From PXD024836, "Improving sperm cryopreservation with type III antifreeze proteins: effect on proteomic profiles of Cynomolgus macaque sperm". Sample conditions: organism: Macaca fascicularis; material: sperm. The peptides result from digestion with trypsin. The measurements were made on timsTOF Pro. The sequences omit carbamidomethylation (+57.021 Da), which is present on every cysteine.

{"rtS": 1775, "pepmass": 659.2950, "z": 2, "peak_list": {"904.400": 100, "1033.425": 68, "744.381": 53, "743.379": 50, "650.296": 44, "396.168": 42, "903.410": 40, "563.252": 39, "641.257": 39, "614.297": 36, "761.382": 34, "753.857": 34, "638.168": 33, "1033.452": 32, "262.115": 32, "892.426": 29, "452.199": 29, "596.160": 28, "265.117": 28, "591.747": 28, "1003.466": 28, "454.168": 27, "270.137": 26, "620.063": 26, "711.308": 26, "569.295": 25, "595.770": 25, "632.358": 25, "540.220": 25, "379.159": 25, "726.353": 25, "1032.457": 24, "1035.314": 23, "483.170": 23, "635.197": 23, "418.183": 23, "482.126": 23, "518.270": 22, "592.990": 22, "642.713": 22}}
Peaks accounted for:
- y5, 632.358
- precursor-H2O++, 650.296
- y6-NH3, 726.353
- y6, 743.379
- y7, 903.410
- y8, 1032.457
Shortlist: {"EGVECE[Dehydrated]VINMR": 0.40}
Measured neutral mass: 1316.575 Da